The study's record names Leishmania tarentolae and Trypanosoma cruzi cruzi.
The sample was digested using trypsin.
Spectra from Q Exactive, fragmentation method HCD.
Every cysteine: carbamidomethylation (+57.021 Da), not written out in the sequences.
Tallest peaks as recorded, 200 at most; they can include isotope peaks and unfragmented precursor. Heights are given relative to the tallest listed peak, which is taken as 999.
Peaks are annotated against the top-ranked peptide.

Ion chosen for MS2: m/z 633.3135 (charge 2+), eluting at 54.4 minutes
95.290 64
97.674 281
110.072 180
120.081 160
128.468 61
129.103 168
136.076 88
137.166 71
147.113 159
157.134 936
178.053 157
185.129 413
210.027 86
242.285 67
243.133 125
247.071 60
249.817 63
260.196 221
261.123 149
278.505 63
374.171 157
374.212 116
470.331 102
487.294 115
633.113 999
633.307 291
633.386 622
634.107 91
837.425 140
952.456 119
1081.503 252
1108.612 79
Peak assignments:
147.113 → y1
837.425 → y7
952.456 → y8
1081.503 → y9
185.129 → b2
129.103 → y1-H2O
157.134 → a2
243.133 → internal IE
120.081 → imm. F
Best match: AIEDGFPCTKK - very likely
Modified residues: only the fixed ones; Mass error: +0.2 ppm; Bond coverage: 4 of 10; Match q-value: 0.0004; Protein match: S-adenosyl-methyltransferase mraW-like protein (LtaPh_2314700, A0A640KHI7); Location: 50-60